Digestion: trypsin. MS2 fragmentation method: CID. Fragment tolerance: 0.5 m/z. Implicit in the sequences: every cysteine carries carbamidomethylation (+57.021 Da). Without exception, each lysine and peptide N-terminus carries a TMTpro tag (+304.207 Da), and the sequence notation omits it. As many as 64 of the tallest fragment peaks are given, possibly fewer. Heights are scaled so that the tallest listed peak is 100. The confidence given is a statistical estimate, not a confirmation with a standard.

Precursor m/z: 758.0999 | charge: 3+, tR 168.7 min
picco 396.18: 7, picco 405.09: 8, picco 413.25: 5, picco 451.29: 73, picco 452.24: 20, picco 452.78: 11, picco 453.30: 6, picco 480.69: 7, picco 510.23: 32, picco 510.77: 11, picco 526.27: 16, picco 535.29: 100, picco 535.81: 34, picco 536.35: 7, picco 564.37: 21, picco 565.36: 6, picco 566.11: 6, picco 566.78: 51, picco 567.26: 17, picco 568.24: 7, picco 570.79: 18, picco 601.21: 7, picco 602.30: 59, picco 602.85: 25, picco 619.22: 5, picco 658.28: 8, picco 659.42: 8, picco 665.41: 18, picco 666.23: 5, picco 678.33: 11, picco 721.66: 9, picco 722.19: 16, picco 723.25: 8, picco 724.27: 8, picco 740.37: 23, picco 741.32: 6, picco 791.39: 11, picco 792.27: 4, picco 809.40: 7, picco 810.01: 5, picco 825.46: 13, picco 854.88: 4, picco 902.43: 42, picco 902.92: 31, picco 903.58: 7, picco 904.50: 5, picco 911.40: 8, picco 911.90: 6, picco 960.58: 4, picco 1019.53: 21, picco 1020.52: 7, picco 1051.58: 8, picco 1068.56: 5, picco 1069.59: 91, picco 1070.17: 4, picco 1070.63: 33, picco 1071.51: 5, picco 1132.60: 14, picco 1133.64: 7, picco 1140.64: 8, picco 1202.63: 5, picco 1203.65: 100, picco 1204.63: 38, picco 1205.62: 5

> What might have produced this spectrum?
FPEILDLAPFCTLK
How sure: 0.99

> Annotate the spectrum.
{"451.29": "y1", "564.37": "y2", "665.41": "y3", "825.46": "y4", "413.25": "y4^2", "1069.59": "y6", "535.29": "y6^2", "1140.64": "y7", "570.79": "y7^2", "678.33": "b3", "791.39": "b4", "452.78": "b5^2", "1019.53": "b6", "510.23": "b6^2", "1132.60": "b7", "566.78": "b7^2", "1203.65": "b8", "602.30": "b8^2", "724.27": "b10^2", "854.88": "b12^2", "1051.58": "y6-H2O", "911.40": "b13^2 or y13^2", "565.36": "y2 M+1", "666.23": "y3 M+1", "792.27": "b4 M+1", "1020.52": "b6 M+1", "1133.64": "b7 M+1", "1204.63": "b8 M+1"}

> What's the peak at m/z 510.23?
The identity of the m/z 510.23 peak is b6^2: the first 6 residues (FPEILD), charge 2+.

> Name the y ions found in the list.
y1, y2, y3, y4, y6 and y7.

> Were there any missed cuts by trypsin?
No.

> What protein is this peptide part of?
Ubiquitin carboxyl-terminal hydrolase 16 (USP16, Q9Y5T5), residues 716 to 729.